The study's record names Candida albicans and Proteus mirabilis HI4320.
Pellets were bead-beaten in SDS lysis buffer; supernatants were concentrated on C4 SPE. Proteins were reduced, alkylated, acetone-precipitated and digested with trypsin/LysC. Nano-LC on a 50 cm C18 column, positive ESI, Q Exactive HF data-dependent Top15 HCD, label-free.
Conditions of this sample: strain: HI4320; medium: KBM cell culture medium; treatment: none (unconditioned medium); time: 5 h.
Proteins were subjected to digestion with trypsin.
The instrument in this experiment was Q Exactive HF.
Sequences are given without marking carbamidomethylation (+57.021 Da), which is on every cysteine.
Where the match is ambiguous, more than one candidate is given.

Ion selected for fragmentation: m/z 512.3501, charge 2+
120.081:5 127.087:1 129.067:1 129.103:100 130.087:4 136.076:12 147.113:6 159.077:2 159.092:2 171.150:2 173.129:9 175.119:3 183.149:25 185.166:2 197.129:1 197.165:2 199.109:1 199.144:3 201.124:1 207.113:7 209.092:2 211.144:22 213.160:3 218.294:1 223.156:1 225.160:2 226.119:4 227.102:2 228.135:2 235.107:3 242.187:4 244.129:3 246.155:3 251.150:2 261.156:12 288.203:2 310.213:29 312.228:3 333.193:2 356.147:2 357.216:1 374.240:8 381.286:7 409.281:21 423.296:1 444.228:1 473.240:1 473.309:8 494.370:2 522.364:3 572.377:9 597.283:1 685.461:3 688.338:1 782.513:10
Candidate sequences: {"LKPIVVINK": "near certain"}
Calculated monoisotopic mass: 1022.6852 Da; Intensity explained: 46%; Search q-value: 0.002; Measured neutral mass: 1022.686 Da
Assignments:
mz,ion
129.103,y1-H2O
261.156,y2
782.513,y7
572.377,y5
473.309,y4
374.240,y3
147.113,y1
130.087,y1-NH3
242.187,b2
685.461,y6
244.129,y2-NH3
225.160,b2-NH3
357.216,y3-NH3